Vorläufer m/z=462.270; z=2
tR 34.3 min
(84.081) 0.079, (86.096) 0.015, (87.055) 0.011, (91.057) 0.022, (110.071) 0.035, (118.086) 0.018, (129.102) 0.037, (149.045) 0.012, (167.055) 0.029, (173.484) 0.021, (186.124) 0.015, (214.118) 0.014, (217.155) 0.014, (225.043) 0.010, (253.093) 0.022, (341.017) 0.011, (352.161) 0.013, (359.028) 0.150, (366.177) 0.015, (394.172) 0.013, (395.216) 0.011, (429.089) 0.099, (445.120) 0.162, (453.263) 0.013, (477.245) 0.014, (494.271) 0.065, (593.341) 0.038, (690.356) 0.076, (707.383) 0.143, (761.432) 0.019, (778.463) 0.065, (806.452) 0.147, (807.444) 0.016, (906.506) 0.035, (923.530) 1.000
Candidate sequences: {"KLDHVNVV": "80%", "LHKDVNVV": "15%"}
The evidence is split between these peptides.
Precursor neutral mass: 922.525 Da
Matched peaks for the first candidate:
(84.081) 0.079 [imm K-NH3], (86.096) 0.015 [imm L/I], (87.055) 0.011 [imm N], (91.057) 0.022 [?], (110.071) 0.035 [imm H], (118.086) 0.018 [y(1)], (129.102) 0.037 [?], (149.045) 0.012 [?], (167.055) 0.029 [?], (173.484) 0.021 [?], (186.124) 0.015 [?], (214.118) 0.014 [?], (217.155) 0.014 [y(2)], (225.043) 0.010 [?], (253.093) 0.022 [?], (341.017) 0.011 [?], (352.161) 0.013 [int DHV], (359.028) 0.150 [?], (366.177) 0.015 [int LDH], (394.172) 0.013 [?], (395.216) 0.011 [b(7)-NH3++], (429.089) 0.099 [?], (445.120) 0.162 [?], (453.263) 0.013 [p-H2O++], (477.245) 0.014 [b(4)-NH3], (494.271) 0.065 [b(4)], (593.341) 0.038 [b(5)], (690.356) 0.076 [b(6)-NH3], (707.383) 0.143 [b(6)], (761.432) 0.019 [?], (778.463) 0.065 [?], (806.452) 0.147 [b(7)], (807.444) 0.016 [?], (906.506) 0.035 [?], (923.530) 1.000 [p]

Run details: The material is from Homo sapiens. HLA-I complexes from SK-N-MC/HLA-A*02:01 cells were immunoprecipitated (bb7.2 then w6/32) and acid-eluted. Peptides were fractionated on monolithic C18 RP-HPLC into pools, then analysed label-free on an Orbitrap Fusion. Conditions of this sample: run type: fraction series; strain: SK-N-MC expressing HLA-A*02:01; material: cells; health: Ewing sarcoma; treatment: untreated; extract: HLA class I peptides (bb7.2 immunoprecipitation); fraction: 5. No digest: the peptides were measured without adding a protease. The measurements were made on Orbitrap Fusion.